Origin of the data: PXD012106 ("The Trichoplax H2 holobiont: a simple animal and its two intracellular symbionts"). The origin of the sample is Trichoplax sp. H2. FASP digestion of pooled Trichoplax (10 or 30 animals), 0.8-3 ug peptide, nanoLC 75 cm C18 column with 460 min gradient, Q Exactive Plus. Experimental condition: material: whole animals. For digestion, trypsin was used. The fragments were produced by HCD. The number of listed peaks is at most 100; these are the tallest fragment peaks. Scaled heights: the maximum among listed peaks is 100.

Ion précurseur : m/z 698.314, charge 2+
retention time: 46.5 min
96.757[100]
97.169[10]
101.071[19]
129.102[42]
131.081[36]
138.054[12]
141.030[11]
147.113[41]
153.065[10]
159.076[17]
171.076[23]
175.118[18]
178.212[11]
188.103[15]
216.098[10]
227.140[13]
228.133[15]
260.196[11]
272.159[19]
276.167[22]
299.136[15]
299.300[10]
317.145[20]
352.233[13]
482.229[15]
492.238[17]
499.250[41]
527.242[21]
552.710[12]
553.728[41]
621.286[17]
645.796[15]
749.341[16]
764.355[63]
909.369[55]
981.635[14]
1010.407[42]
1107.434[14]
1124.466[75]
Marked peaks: 175.118: y1, 276.167: y2, 492.238: y4, 621.286: y5, 749.341: y6, 909.369: y7, 1010.407: y8, 1124.466: y9, 159.076: b2, 272.159: b3, 1107.434: y9-17, 553.728: y9-18(2+), 645.796: y11-18(2+), 131.081: a2, 188.103: int. NT-28, 216.098: int. NT, 228.133: int. IN, 101.071: imm. Q
Assignment: SAINTC(cam)QESETR
Chance of being right: 0.99
Modifications: carbamidomethylation on C6
Molecular formula: C53H90N18O24S
Calculated monoisotopic mass: 1394.6096 Da
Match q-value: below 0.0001
Residues the ladder does not order: S1-A2, S9-E10